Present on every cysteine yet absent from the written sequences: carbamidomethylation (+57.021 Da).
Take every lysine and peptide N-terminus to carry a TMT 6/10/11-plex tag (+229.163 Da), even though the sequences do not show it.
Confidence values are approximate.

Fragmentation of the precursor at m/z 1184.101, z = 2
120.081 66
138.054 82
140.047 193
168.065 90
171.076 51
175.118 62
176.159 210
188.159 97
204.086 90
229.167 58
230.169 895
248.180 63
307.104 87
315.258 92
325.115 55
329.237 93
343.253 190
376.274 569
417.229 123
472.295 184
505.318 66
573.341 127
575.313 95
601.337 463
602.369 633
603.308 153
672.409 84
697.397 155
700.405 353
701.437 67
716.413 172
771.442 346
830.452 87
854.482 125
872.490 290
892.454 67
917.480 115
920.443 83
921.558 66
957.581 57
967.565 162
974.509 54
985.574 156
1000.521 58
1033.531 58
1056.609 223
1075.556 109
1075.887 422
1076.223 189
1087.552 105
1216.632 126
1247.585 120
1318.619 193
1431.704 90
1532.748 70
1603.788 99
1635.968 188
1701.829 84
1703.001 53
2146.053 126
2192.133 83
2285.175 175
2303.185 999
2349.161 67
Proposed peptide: LEEVATLACSM[Oxidation]SNNPEK [99%]
Chemical formula: C93[13C]8H169N23[15N]2O35S2 | Monoisotopic mass: 2366.1863 Da | Share of listed intensity explained: 58% | From protein: Catenin alpha (NEMVEDRAFT_v1g82641, A7RIF5) | Position in protein: 416-432 | Species: Nematostella vectensis | Neutral mass: 2366.187 Da | Residues whose order the peaks leave open: S10-M11
Peak labels: {"y1": 376.274, "y2": 505.318, "y3": 602.369, "y4": 716.413, "y5": 830.452, "y6": 917.480, "b1": 343.253, "b2": 472.295, "b3": 601.337, "b4": 700.405, "b5": 771.442, "b6": 872.490, "b7": 985.574, "b8": 1056.609, "b9": 1216.632, "y7-64": 1000.521, "y8-64": 1087.552, "y9-64": 1247.585, "y10-64": 1318.619, "y11-64": 1431.704, "y12-64": 1532.748, "y13-64": 1603.788, "b6-18": 854.482, "b7-18": 967.565, "b14-64": 1701.829, "a1": 315.258, "a3": 573.341, "a4": 672.409, "a7": 957.581, "tag ion": 230.169}

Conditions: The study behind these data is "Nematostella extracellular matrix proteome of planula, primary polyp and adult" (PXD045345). Material from Nematostella vectensis was analysed. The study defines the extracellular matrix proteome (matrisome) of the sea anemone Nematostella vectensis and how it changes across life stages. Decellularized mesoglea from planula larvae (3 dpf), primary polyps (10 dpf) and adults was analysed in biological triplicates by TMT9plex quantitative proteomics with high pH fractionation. Recorded for this sample: material: decellularized mesoglea (extracellular matrix). Cleaved with trypsin. The spectra were recorded on Q Exactive.